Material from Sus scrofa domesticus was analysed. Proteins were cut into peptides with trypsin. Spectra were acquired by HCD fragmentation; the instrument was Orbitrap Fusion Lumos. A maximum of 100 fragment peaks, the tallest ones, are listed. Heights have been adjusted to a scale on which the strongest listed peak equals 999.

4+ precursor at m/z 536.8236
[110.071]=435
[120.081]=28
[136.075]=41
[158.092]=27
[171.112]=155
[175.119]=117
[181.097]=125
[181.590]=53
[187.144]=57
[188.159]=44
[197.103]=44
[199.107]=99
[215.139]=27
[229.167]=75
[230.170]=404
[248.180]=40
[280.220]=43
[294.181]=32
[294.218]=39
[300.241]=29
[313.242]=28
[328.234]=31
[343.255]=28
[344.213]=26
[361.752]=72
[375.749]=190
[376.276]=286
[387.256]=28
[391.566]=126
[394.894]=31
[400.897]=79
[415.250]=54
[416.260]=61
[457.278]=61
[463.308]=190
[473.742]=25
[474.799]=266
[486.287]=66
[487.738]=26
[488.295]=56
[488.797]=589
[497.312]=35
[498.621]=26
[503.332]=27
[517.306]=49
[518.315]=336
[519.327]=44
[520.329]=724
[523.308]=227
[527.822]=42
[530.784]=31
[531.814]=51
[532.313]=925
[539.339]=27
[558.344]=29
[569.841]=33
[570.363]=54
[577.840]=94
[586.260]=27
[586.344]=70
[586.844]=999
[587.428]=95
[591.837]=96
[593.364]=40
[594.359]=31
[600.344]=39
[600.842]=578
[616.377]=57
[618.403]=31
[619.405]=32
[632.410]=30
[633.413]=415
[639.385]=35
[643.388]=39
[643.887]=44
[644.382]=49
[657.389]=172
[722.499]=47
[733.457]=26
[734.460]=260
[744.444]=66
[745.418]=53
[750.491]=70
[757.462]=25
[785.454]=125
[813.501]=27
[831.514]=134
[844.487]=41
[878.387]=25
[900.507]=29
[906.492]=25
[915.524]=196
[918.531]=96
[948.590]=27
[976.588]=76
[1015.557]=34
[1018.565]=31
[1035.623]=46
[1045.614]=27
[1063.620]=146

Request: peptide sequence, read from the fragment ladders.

From precursor m/z 536.8236 and charge 4+, the neutral mass comes to 2143.265 Da.

The y ions, taken from the C-terminus, build up from water plus a proton (19.018):
y1 376.276: +357.258 = K(+229.16)
y2 463.308: +87.032 = S
y3 520.329: +57.021 = G
y4 633.413: +113.084 = L/I
y5 734.460: +101.047 = T
y6 831.514: +97.054 = P
Delta mass, final y ion to intact peptide (MH+): 1312.76 = residues not identified by this step

b series, N-terminal end first, starting from the mass of a proton (1.007):
b1 587.428: +586.421 = K(+229.16) with the terminal +229.16
b2 750.491: +163.063 = Y
b4 976.588: +226.097 = a gap consistent with E + P
b5 1063.620: +87.032 = S

The complement of y 831.514 lies 250.15 from b 1063.620: a gap consistent with H + L/I

Reading, N- to C-terminus: (+229.16)-K(+229.16)Y[226.097]S[250.15]PTLGSK(+229.16) (unresolved stretches are given as masses). Read L as L or I.

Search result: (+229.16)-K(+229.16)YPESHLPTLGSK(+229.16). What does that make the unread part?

- PE: calculated 226.095, observed 226.097
- HL: calculated 250.143, observed 250.15
Peptide mass: 2143.261 Da (calculated).

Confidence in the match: high
Peak annotations: imm. H at 110.071 | imm. Y at 136.075 | internal-LG at 171.112 | internal-PT-H2O at 181.097 | internal-TL-CO at 187.144 | internal-PT at 199.107 | internal-TL at 215.139 | intact tag at 230.170 | b1(2+) at 294.218 | b2(2+) at 375.749 | y1 at 376.276 | b6(3+) at 400.897 | y6(2+) at 416.260 | y2 at 463.308 | b4(2+) at 488.797 | y3 at 520.329 | b5-H2O(2+) at 523.308 | b5(2+) at 532.313 | b1 at 587.428 | b6-H2O(2+) at 591.837 | b6(2+) at 600.842 | y4 at 633.413 | b7(2+) at 657.389 | a2 at 722.499 | y5 at 734.460 | b2 at 750.491 | y6-H2O at 813.501 | y6 at 831.514 | a4 at 948.590 | b4 at 976.588 | a5 at 1035.623 | b5-H2O at 1045.614 | b5 at 1063.620